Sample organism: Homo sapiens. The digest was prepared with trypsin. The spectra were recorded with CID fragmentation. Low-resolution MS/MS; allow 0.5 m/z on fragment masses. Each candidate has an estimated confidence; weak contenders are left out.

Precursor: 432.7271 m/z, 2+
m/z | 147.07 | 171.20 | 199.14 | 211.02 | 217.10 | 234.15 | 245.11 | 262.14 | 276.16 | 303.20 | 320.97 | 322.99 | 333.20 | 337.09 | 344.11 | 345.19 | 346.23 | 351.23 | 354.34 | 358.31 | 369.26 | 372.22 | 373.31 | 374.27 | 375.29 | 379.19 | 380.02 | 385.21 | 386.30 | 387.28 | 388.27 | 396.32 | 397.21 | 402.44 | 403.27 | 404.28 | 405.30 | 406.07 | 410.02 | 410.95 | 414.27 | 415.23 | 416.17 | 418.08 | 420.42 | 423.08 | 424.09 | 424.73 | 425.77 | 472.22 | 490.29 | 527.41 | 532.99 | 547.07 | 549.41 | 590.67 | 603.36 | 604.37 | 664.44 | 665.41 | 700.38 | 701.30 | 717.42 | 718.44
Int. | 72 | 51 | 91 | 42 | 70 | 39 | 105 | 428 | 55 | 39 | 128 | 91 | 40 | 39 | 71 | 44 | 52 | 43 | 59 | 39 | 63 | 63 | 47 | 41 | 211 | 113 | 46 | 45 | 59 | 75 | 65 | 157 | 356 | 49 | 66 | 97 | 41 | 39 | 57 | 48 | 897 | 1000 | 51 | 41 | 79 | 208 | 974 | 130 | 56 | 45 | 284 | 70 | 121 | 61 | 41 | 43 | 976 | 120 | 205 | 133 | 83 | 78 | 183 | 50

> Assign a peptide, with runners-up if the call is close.
FNLDVEK
Match probability: 0.99

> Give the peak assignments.
ion	m/z
y5	603.36
p-18^2+	424.09
b2	262.14
y4 or b4	490.29
y3 or b3	375.29
y6	717.42
y5 isotope	604.37
b2-17	245.11
b6-18 or y6-17	700.38
y1	147.07
y2	276.16
a2	234.15

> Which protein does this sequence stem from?
Integrin alpha-8 (ITGA8, P53708), residues 39 to 45.

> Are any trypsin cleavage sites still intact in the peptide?
No missed cleavages.

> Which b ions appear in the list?
b2.